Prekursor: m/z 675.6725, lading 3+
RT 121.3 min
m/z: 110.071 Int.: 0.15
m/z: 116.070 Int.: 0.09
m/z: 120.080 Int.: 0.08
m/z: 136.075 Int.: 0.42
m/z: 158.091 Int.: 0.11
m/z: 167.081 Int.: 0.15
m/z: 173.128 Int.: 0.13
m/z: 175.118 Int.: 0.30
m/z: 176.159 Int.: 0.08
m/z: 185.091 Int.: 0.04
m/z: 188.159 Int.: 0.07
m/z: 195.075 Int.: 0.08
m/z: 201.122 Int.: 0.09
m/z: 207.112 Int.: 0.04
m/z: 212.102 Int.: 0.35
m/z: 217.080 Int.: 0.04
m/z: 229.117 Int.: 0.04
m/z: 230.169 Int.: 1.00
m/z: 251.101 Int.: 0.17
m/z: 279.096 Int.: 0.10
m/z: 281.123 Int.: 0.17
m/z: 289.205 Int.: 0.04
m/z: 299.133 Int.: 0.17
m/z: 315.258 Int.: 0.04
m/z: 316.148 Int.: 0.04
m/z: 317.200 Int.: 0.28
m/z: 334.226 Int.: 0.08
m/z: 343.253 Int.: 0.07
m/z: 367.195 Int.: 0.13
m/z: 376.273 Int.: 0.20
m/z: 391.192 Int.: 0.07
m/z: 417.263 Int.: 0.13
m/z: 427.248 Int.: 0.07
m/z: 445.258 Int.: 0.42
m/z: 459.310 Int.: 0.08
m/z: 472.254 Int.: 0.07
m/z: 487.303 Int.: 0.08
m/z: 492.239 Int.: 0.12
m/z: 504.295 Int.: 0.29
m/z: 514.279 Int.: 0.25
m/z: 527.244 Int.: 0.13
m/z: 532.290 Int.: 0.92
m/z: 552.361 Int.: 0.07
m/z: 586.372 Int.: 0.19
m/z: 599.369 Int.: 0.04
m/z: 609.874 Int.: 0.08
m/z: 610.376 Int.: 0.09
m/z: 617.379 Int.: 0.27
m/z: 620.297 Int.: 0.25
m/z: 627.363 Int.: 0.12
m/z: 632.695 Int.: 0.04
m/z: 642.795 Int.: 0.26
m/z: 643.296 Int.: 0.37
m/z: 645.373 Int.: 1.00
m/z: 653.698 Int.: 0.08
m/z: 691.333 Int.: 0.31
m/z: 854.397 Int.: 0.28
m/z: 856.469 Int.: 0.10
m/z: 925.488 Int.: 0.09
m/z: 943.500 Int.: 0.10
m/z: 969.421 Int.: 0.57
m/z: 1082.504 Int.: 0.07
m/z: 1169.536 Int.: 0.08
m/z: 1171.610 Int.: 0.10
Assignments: 175.118: y(1) +R, 391.192: y(3) +SE, 492.239: y(4) +T, 620.297: y(5) +Q, 691.333: y(6) +A, 854.397: y(7) +Y, 969.421: y(8) +D, 1082.504: y(9) +L, 1169.536: y(10) +S, 317.200: b(1) +[+229.1629]-S, 445.258: b(2) +Q, 532.290: b(3) +S, 645.373: b(4) +L, 856.469: b(6) +PN, 943.500: b(7) +S, 1171.610: b(9) +LD, 158.091: y(1)-NH3, 427.248: b(2)-H2O, 514.279: b(3)-H2O, 627.363: b(4)-H2O, 925.488: b(7)-H2O, 289.205: a(1), 417.263: a(2), 504.295: a(3), 617.379: a(4), 173.128: SL-CO internal, 201.122: SL internal, 212.102: PN internal, 217.080: SE internal, 229.117: LD internal, 251.101: DY-CO internal, 279.096: DY internal, 281.123: PNS-H2O internal, 299.133: PNS internal, 316.148: SLD internal, 527.244: PNSLD internal, 136.075: immonium Y, 230.169: cleaved tag
First choice: [+229.1629]-SQSLPNSLDYAQTSER 99%
Mods: a TMT 6/10/11-plex tag on the N-terminus
Error: -2.8 ppm
Share of listed intensity explained: 77%
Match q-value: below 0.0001
Protein's organism: Rattus norvegicus

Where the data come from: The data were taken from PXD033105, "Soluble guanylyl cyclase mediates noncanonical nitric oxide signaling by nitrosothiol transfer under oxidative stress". Species listed for the study: Mus musculus and Rattus norvegicus. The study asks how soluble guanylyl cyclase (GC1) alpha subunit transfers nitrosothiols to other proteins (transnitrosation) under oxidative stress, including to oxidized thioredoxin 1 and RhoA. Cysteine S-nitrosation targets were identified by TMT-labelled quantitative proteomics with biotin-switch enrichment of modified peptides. Enzyme: trypsin. Acquisition instrument: Q Exactive HF.